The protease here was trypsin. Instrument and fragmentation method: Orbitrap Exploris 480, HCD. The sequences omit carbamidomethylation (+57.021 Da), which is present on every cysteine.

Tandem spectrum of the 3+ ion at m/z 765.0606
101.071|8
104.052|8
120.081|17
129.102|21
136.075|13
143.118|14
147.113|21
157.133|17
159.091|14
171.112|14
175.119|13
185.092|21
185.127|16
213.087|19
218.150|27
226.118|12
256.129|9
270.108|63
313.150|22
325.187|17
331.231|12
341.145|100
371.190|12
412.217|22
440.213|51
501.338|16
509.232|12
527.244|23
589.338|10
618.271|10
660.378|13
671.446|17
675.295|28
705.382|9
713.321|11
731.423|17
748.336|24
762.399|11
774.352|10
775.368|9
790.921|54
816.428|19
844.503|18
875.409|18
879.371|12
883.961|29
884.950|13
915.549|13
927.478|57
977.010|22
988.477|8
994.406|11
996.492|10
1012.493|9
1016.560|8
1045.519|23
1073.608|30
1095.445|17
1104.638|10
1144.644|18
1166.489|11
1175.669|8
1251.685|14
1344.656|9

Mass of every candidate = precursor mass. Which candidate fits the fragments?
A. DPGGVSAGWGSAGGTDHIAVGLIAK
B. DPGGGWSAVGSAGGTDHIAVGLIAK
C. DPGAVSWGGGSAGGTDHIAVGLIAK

C - DPGAVSWGGGSAGGTDHIAVGLIAK. Match counts for b and y ions: 9 for A, 9 for B and 16 for C.

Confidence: near certain
Interpreted peaks: 341.145 [b4+], 270.108 [b3+], 927.478 [y20++], 790.921 [y18++], 440.213 [b5+], 883.961 [y19++], 218.150 [y2+], 527.244 [b6+], 977.010 [y21++], 313.150 [a4+], 412.217 [a5+], 147.113 [y1+], 185.092 [a2+], 129.102 [y1-H2O+], 213.087 [b2+], 325.187 [int. PGAV], 157.133 [int. IA-CO], 671.446 [y7+], 185.127 [int. IA], 501.338 [y5+], 159.091 [imm. W], 143.118 [int. AV-CO], 171.112 [int. AV], 331.231 [y3+], 509.232 [b6-H2O+], 226.118 [int. PGA], 713.321 [b7+], 705.382 [y15++]
Likely also present: TTALAGTALAAPAFVR (2+, m/z 765.94): 175.119 [y1+], 660.378 [y6+], 731.423 [y7+], 844.503 [y8+], 1073.608 [y11+], 1144.644 [y12+]